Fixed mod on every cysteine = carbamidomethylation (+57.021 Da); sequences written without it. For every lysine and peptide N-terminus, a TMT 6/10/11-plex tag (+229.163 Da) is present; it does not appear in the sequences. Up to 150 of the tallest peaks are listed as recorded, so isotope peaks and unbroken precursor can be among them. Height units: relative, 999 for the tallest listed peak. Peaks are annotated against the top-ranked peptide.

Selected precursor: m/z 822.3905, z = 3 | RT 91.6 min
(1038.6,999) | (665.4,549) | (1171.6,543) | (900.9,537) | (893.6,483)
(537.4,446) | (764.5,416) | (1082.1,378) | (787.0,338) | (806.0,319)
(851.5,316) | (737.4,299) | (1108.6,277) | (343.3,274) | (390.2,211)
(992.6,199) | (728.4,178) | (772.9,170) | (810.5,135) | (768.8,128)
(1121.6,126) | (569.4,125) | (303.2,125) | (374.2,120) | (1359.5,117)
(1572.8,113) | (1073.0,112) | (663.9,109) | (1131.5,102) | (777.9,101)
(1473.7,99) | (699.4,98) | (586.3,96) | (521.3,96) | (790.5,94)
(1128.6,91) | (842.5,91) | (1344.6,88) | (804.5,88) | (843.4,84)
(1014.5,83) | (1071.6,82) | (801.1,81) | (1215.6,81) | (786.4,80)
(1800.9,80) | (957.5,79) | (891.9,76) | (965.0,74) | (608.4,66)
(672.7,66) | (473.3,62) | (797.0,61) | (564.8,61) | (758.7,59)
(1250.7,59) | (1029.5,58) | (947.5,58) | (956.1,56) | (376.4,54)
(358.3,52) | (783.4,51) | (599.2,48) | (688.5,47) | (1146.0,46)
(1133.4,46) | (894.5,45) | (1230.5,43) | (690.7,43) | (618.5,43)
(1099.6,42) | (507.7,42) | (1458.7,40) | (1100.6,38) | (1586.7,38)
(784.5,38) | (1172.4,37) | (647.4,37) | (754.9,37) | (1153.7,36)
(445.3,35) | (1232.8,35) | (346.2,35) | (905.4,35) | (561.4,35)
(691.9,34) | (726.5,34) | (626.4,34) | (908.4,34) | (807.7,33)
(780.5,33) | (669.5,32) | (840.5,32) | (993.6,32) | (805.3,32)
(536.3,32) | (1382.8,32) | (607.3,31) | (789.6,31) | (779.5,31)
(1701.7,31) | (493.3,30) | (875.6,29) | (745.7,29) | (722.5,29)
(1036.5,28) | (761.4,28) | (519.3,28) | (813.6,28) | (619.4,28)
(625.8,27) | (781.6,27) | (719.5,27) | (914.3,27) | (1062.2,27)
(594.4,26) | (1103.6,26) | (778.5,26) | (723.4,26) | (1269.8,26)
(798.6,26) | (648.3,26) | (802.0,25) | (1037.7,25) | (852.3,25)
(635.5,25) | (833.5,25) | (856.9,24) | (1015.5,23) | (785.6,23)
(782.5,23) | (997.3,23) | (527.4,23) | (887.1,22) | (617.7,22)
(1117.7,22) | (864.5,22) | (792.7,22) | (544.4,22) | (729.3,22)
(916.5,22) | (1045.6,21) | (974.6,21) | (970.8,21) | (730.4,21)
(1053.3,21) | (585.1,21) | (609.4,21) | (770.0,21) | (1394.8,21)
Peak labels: 1038.6 = b19²⁺; 665.4 = y6; 900.9 = b17²⁺; 893.6 = y8; 537.4 = y5; 764.5 = y7; 1082.1 = b20²⁺; 787.0 = b15²⁺; 851.5 = b16²⁺; 737.4 = b14²⁺; 1108.6 = b21-H2O²⁺; 343.3 = b1; 390.2 = y4; 992.6 = y9; 728.4 = b14-H2O²⁺; 1121.6 = y10; 569.4 = b3; 303.2 = y3; 1572.8 = b15; 1073.0 = b20-H2O²⁺; 663.9 = b13-H2O²⁺; 777.9 = b15-H2O²⁺; 1473.7 = b14; 1128.6 = b11; 842.5 = b16-H2O²⁺; 1344.6 = b13; 1014.5 = b9; 1071.6 = b10; 1215.6 = b12; 786.4 = b5; 1800.9 = b17; 957.5 = b8; 1250.7 = y11; 894.5 = y8+i; 647.4 = y6-H2O; 754.9 = y15²⁺; 726.5 = y14²⁺; 626.4 = b4; 669.5 = y12²⁺; 840.5 = y18²⁺; 993.6 = y9+i; 1701.7 = b16; 519.3 = y5-H2O; 1103.6 = y10-H2O; 1015.5 = b9+i; 974.6 = y9-H2O; 1394.8 = y13
Shortlist: {"LPEGCGGGGGGSEEVEVQFSAGR": "99%"}
Mods: only the fixed ones; Molecular formula: C99[13C]4H162N29[15N]O38S; Calculated monoisotopic mass: 2464.1492 Da; Mass error: +0.2 ppm; Backbone bonds with an ion: 17 of 22; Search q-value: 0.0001; Protein: Carnosine N-methyltransferase (CARNMT1, Q8N4J0); Species: Homo sapiens; Precursor neutral mass: 2464.150 Da; Order not fixed by the main ion series: P2-E3, A21-R23

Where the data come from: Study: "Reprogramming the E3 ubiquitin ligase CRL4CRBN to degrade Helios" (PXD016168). The sample comes from Homo sapiens. The sample: run type: fraction series; strain: Jurkat; material: cells; health: T-cell acute lymphoblastic leukemia cell line; time: 4 hours; tmt channels: vehicle (DMSO) x3, ALV1 1 µM, ALV2 1 µM; fraction: 10. The proteins had been digested by trypsin. Data were collected with CID fragmentation on Orbitrap Fusion Lumos. MS2 resolution: low (0.5 m/z tolerance).